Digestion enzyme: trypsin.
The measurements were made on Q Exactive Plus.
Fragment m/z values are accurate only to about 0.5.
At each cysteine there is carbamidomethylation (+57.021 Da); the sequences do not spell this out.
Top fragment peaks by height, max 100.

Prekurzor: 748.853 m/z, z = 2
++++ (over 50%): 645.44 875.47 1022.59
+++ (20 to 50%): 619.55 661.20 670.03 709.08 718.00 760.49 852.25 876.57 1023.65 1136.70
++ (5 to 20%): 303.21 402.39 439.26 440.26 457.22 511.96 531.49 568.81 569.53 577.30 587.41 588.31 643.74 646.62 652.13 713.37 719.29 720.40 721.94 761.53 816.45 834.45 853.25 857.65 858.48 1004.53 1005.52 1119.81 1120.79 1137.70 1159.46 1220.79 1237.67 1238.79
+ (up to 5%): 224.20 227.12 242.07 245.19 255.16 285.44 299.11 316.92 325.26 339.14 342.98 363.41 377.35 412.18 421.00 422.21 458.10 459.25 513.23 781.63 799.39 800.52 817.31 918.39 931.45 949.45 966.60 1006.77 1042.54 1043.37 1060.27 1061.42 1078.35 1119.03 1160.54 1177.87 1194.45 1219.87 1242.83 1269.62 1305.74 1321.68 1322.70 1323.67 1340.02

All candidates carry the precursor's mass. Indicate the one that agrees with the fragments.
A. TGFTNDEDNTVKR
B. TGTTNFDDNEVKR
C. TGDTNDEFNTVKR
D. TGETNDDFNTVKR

Option B: TGTTNFDDNEVKR. Matching the b and y ions to the spectrum gives 5 for A, 17 for B, 5 for C and 6 for D.

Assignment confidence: 0.99
Assignments: 303.21 = y2 | 402.39 = y3 | 531.49 = y4 | 645.44 = y5 | 760.49 = y6 | 875.47 = y7 | 1022.59 = y8 | 511.96 = y8^2 | 1136.70 = y9 | 568.81 = y9^2 | 1237.67 = y10 | 619.55 = y10^2 | 670.03 = y11^2 | 1194.45 = b11 | 1322.70 = b12 | 858.48 = y7-NH3 | 1004.53 = y8-H2O | 1005.52 = y8-NH3 | 457.22 = b5-H2O | 719.29 = b7-H2O | 834.45 = b8-H2O | 949.45 = b9-NH3 | 646.62 = y5+i | 761.53 = y6+i | 876.57 = y7+i | 1023.65 = y8+i | 1137.70 = y9+i | 1238.79 = y10+i | 1323.67 = b12+i